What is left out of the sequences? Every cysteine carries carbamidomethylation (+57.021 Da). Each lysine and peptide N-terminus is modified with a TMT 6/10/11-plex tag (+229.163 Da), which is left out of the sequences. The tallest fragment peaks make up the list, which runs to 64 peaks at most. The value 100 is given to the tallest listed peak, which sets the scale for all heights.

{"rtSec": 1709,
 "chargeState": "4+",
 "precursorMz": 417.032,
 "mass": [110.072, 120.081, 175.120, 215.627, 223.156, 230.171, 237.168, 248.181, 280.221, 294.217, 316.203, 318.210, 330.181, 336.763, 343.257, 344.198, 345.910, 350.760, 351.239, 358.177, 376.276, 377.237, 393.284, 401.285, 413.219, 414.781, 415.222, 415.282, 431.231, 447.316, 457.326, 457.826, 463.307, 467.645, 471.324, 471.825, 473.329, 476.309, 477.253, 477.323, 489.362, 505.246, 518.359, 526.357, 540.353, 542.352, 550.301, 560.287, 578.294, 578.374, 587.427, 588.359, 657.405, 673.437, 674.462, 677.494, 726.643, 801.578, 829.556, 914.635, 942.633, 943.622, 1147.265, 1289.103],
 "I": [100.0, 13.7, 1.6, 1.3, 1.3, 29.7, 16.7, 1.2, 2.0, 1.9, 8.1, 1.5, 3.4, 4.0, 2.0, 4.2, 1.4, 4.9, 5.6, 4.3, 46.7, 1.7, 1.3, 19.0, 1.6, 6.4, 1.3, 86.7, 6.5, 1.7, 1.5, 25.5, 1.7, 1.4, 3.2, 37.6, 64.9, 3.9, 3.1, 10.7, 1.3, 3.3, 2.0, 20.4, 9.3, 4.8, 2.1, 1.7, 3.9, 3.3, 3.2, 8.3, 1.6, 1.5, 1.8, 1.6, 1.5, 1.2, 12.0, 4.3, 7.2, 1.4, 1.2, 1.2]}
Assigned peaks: imm(H) (110.072); tag ion (230.171); y(2)(2+) (237.168); b(1)(2+) (294.217); b(2)(2+) (350.760); y(1) (376.276); b(3)(2+) (415.282); b(4)-NH3(2+) (463.307); b(4)(2+) (471.825); y(2) (473.329); b(5)(2+) (540.353); b(1) (587.427); b(3) (829.556); b(4) (942.633)
Assignment: KLELHLPK
Confidence: 0.99
Modifications: only the fixed ones
Chemical formula: C70[13C]12H140N15[15N]3O17
Calculated mass: 1664.0957 Da
Intensity explained: 66%
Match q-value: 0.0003
Protein match: Kallistatin (SERPINA4, P29622)
Residues: 313-320
Organism: Homo sapiens
Precursor neutral mass: 1664.099 Da

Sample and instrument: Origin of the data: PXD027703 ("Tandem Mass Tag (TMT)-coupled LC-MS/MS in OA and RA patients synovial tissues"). Taxon: Homo sapiens. Experimental condition: run type: fraction series; material: synovial tissue; mixed groups: rheumatoid arthritis pools and osteoarthritis pools; extract: high pH reversed-phase peptide fraction. The protein sample was treated with trypsin for digestion. The peptide ions were fragmented by HCD; the mass spectrometer was Q Exactive.